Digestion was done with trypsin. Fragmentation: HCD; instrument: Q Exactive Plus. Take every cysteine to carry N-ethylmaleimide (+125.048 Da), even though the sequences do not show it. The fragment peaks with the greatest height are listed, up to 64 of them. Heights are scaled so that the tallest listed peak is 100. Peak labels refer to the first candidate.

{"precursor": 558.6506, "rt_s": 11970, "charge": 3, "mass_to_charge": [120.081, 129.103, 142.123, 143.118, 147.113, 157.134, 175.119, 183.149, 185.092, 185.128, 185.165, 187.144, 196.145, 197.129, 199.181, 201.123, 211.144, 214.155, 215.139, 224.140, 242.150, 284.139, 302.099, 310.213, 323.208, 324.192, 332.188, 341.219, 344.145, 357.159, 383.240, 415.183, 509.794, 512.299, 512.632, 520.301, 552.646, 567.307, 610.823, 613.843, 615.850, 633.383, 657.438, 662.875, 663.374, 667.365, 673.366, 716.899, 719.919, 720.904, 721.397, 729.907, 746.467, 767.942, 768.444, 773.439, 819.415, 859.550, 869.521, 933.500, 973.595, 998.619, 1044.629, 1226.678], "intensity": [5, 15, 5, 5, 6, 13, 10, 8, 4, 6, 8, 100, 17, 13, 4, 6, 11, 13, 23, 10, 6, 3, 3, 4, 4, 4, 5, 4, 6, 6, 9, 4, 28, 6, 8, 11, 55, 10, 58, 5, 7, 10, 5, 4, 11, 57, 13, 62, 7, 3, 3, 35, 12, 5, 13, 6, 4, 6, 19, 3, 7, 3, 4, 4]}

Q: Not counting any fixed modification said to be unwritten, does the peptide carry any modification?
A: Nope.

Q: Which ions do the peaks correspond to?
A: 175.119 -> y1 +R; 663.374 -> y5; 332.188 -> y5 2+; 509.794 -> y8 2+ +LLE; 567.307 -> y9 2+ +D; 610.823 -> y10 2+ +S; 667.365 -> y11 2+ +I; 716.899 -> y12 2+ +V; 773.439 -> y13 2+ +L; 242.150 -> b2 +QL; 341.219 -> b3 +V; 224.140 -> b2-H2O; 323.208 -> b3-H2O; 324.192 -> b3-NH3; 214.155 -> a2; 552.646 -> prec-H2O 3+; 201.123 -> internal-IS; 120.081 -> F immonium

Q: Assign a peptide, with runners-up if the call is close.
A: QLVISDLLEFGQRR
Certainty: almost certain, 99%
Looks chimeric with: TILDDAANLLIHHVK (3+, m/z 558.32): 147.113 -> y1; 215.139 -> b2; 383.240 -> y3; 520.301 -> y4; 633.383 -> y5; 746.467 -> y6; 859.550 -> y7; 973.595 -> y8; 1044.629 -> y9